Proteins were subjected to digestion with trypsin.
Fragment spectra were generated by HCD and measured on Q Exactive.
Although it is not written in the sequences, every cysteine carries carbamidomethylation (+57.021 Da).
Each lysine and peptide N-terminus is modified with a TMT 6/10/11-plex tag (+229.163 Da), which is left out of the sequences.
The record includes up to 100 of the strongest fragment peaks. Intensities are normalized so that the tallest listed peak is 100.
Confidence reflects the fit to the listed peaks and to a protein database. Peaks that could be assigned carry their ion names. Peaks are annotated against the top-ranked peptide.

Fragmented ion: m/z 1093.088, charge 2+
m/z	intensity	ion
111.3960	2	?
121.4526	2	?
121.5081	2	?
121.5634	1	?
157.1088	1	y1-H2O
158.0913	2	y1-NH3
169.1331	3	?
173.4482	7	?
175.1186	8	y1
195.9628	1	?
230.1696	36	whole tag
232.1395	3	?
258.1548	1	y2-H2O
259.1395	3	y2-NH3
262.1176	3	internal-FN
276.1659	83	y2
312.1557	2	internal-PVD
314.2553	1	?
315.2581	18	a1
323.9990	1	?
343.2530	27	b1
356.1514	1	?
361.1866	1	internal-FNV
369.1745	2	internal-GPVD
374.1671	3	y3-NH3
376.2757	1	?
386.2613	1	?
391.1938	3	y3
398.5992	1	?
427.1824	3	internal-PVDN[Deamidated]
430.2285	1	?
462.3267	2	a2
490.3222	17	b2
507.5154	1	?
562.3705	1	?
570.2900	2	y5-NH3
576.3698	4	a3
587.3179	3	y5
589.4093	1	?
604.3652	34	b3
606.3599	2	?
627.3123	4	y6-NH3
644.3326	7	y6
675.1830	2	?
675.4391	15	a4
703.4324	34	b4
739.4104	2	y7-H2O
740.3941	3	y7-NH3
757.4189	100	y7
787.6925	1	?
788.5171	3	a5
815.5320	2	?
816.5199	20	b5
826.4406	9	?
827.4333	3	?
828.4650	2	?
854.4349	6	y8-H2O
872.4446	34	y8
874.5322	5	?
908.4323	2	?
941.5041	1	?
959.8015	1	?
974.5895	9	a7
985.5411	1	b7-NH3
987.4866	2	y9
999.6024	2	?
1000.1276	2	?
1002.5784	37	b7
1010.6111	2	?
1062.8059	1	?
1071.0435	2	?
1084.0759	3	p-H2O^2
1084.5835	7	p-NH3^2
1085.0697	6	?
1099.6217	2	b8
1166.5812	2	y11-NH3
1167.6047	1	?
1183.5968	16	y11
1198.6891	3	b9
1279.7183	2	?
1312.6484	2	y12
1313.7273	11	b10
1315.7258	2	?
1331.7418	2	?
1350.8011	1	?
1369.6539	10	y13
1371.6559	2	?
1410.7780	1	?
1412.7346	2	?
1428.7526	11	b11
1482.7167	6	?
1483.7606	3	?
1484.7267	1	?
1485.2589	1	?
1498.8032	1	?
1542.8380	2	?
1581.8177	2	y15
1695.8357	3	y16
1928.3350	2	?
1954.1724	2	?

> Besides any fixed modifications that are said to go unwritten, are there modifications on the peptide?
Yes. Modification(s): deamidation on N11.

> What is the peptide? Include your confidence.
IFNVLGEPVDN[Deamidated]LGPVDTR (prob. 99%)

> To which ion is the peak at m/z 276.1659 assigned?
The ion y2 gives the peak at m/z 276.1659; it corresponds to the last 2 residues (TR), charge 1+.

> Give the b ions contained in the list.
b1, b2, b3, b4, b5, b7, b8, b9, b10 and b11.